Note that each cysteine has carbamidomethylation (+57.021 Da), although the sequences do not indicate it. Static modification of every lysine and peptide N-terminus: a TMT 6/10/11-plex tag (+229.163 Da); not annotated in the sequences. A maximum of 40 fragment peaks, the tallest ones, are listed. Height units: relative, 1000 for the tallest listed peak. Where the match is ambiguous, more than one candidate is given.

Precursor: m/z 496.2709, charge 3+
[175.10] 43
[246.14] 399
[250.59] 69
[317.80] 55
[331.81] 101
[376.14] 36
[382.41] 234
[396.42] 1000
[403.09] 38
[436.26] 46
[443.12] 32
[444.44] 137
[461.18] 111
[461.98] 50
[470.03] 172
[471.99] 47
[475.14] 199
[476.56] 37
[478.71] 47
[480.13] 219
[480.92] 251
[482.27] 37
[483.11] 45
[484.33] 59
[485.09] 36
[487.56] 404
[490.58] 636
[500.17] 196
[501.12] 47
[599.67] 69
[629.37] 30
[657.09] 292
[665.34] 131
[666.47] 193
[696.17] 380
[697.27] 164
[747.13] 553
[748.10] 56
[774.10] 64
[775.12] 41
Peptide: FREEPVPGGNR
P(correct): 99%
Other contenders: -
Mods: only the fixed ones; Matched intensity: 47%; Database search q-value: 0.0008; Stretches of unproven order: F1-E3
Fragment ions: 175.10 -> y1, 403.09 -> y4, 500.17 -> y5, 250.59 -> y5(2+), 696.17 -> y7, 331.81 -> b3(2+), 396.42 -> b4(2+), 444.44 -> b5(2+), 599.67 -> b9(2+), 657.09 -> b10(2+), 490.58 -> precursor-H2O(3+), 501.12 -> y5 iso1, 697.27 -> y7 iso1

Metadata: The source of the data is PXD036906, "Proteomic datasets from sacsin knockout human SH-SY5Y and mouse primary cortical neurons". The sample comes from Mus musculus. Digested with trypsin. Fragmentation mode: CID. Fragments were measured at unit resolution, so match them within 0.5 m/z.